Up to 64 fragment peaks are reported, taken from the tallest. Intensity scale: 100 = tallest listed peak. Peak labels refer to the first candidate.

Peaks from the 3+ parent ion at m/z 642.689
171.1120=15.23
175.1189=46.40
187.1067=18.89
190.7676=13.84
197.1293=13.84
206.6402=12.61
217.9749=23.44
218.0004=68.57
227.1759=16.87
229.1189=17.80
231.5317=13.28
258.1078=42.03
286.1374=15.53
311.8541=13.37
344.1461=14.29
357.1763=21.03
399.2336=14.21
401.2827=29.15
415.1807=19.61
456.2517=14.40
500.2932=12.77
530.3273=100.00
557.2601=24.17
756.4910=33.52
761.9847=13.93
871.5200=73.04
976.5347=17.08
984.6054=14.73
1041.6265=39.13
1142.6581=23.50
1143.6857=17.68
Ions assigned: y1+ = 175.1189, y3+ = 401.2827, y4+ = 530.3273, y6+ = 756.4910, y7+ = 871.5200, y8+ = 984.6054, y9+ = 1041.6265, y10+ = 1142.6581, b3+ = 258.1078, b4+ = 357.1763, b6+ = 557.2601, int. AV = 171.1120, int. LL = 227.1759, int. VE = 229.1189, int. ADV = 286.1374, int. DVE = 344.1461, int. ADVE = 415.1807
Top hit: AADVEAVQTGLDLLEILR
Confidence: 99%
Mods: none
Chemical formula: C84H144N22O29
Calculated mass: 1925.0470 Da
Explained intensity: 67%
Bonds covered: 11 of 17
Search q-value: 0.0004
Neutral mass: 1925.045 Da

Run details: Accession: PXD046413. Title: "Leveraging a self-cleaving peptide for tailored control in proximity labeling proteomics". The sample under study is from Homo sapiens. Sample details: material: cells; extract: streptavidin pull-down of biotinylated proteins. The protease here was trypsin. Run on Q Exactive HF. Where isotope peaks gave a fragment's charge, it was converted to its singly charged m/z.